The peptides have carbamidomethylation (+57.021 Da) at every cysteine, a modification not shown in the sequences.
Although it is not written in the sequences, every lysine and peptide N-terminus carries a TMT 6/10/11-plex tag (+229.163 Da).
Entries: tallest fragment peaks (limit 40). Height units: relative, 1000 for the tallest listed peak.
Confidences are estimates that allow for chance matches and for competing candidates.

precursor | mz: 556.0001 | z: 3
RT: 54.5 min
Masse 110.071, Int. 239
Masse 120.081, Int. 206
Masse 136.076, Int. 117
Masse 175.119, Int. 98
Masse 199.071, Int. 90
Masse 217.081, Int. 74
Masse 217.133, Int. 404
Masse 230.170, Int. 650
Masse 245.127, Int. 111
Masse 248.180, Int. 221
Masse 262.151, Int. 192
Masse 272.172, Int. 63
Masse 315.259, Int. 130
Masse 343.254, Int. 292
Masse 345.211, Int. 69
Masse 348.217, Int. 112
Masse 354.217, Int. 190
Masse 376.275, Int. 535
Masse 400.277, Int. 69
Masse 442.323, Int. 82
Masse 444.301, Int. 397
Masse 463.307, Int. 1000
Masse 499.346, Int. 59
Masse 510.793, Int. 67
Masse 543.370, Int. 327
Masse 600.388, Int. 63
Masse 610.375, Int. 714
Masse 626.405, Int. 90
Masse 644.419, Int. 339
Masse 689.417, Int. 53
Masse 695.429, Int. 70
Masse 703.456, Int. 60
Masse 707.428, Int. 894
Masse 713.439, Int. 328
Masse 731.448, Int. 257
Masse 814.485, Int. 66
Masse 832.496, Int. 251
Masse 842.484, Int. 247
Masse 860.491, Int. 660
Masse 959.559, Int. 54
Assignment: ITVTSEVPFSK
Posterior probability: 99%
Modifications: only the fixed ones | Formula: C71[13C]8H130N14[15N]2O22 | Share of listed intensity explained: 85% | Backbone bonds with an ion: 10 of 10 | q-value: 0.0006 | Neutral mass: 1664.978 Da | Stretches of unproven order: none
Peak identities:
mz,ion
376.275,y1
463.307,y2
610.375,y3
707.428,y4
354.217,y4 2+
343.254,b1
444.301,b2
543.370,b3
644.419,b4
731.448,b5
860.491,b6
959.559,b7
689.417,y4-H2O
345.211,y4-H2O 2+
626.405,b4-H2O
713.439,b5-H2O
842.484,b6-H2O
315.259,a1
703.456,a5
832.496,a6
199.071,SE-H2O internal
217.081,SE internal
217.133,PF-CO internal
245.127,PF internal
120.081,F immonium
230.170,tag ion

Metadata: Proteins were digested with trypsin.